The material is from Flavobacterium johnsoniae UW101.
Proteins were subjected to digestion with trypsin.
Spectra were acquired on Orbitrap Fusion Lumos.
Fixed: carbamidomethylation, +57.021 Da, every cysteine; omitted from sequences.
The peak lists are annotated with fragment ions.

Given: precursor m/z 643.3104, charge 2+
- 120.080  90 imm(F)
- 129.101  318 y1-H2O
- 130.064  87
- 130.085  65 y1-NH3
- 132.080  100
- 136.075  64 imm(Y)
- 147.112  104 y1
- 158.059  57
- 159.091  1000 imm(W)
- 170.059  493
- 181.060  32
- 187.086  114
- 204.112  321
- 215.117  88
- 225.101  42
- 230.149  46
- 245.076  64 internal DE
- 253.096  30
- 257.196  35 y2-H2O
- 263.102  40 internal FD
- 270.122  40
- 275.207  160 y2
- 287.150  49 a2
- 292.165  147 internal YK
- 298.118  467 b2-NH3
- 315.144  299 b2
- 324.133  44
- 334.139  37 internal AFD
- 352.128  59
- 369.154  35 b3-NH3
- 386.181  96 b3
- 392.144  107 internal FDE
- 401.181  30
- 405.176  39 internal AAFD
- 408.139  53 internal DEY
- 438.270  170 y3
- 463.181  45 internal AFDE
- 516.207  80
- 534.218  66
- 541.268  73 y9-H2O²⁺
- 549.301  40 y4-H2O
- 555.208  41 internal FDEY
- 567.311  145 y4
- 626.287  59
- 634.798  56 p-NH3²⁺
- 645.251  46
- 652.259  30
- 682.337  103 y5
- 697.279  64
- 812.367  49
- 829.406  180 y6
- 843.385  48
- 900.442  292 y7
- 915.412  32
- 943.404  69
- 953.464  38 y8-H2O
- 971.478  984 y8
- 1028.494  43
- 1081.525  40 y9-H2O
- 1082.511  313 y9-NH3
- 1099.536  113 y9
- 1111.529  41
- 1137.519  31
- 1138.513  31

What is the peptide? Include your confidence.
WQAAFDEYKK, probability 99%

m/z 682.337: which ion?
m/z 682.337 is y5: the last 5 residues (DEYKK), charge 1+.

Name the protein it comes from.
Heme A synthase (ctaA, A5FA69), residues 56 to 65.